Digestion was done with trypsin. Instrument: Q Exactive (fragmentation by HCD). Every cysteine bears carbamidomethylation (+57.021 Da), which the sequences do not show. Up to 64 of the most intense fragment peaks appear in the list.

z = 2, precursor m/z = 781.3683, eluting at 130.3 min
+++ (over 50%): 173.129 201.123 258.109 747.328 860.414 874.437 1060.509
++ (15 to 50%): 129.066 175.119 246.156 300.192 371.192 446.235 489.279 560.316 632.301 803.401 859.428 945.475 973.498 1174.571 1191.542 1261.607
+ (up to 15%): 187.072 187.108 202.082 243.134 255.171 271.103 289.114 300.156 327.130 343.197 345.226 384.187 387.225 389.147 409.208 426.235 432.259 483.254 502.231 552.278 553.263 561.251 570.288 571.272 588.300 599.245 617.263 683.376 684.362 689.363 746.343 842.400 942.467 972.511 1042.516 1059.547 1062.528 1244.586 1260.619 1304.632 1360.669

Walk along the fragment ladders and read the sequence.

For the precursor at m/z 781.3683 in charge state 2+, the neutral mass is 1560.722 Da.

y series from the C-terminal end, starting value H2O + H+ (19.018):
y1 175.119: +156.101 = R
y3 345.226: +170.107 = a gap that could be A + V, or G + L/I
y4 432.259: +87.033 = S
y5 489.279: +57.020 = G
y6 560.316: +71.037 = A
y7 689.363: +129.047 = E
y8 803.401: +114.038 = N
y9 874.437: +71.036 = A
y10 945.475: +71.038 = A
y11 1060.509: +115.034 = D
y12 1191.542: +131.033 = M
y13 1304.632: +113.090 = L/I
How far from the last y ion to MH+? 257.10 = a gap that could be A + W, or C(+57.02) + P, or E + Q

b series, read from the N-terminus, beginning at a proton (1.007):
b? 129.066: +128.059 = a gap that could be Q, or A + G
b? 258.109: +129.043 = E
b? 371.192: +113.083 = L/I
b? 502.231: +131.039 = M
b? 617.263: +115.032 = D

Partial sequence: (128.059 Da)ELMDAANEAGS(170.107 Da)R. Leu and Ile weigh the same, so both are written L.

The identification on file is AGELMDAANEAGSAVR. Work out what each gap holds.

128.059: AG, 128.059 by calculation
170.107: AV, 170.106 by calculation
Its calculated mass is 1560.720 Da, and the precursor gives 1560.722.

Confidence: very strong
Annotation: 1060.51 -> y_11, 258.11 -> b_3, 874.44 -> y_9, 1191.54 -> y_12, 803.40 -> y_8, 945.48 -> y_10, 371.19 -> b_4, 560.32 -> y_6, 489.28 -> y_5, 129.07 -> b_2, 175.12 -> y_1, 689.36 -> y_7, 343.20 -> a_4, 243.13 -> EL internal, 300.16 -> GEL internal, 502.23 -> b_5, 187.07 -> GE internal, 389.15 -> MDAA internal, 1304.63 -> y_13, 345.23 -> y_3, 617.26 -> b_6, 432.26 -> y_4, 599.25 -> b_6-18